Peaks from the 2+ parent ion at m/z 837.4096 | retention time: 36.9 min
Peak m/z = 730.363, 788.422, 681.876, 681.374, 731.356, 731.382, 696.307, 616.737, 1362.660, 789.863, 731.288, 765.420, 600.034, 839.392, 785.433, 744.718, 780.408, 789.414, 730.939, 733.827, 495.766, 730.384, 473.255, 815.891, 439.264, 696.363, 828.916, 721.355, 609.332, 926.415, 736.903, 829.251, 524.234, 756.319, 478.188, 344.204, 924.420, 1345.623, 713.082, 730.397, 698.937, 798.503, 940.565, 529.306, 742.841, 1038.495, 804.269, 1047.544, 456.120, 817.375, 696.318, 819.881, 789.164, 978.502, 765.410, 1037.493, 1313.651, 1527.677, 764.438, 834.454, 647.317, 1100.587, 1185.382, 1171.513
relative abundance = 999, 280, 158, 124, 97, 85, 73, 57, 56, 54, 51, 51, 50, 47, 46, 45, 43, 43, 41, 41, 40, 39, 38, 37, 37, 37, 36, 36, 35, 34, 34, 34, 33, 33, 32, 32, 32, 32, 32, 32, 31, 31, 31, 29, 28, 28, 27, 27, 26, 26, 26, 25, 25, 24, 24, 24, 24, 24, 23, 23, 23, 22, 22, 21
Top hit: DVPPDILLDS[Phospho]PERK
Assignment confidence: 99%
PTMs: phosphorylation on S10
Theoretical neutral mass: 1672.8073 Da
Cleavages seen: 7 of 13
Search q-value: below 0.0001
Taxon: Homo sapiens
Stretches of unproven order: D1-V2, P4-D5, L8-D9, P11-K14
Assigned peaks:
- b5, 524.23
- y4, 529.31
- y12-H3PO4(2+), 681.37
- y12-H3PO4(2+) isotope, 681.88
- y5, 696.31
- y12-H2O(2+), 721.36
- y12(2+), 730.36
- prec-H3PO4(2+), 788.42
- y7, 924.42
- b9, 978.50
- y8, 1037.49
- y8 isotope, 1038.50
- b10-H3PO4, 1047.54
- y11-NH3, 1345.62
- y11, 1362.66

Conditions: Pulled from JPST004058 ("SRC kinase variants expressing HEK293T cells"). The sample was sourced from Homo sapiens. Recorded for this sample: strain: HEK293T; material: cell lysate; extract: TiO2 phosphopeptide enrichment. Digestion protease: trypsin.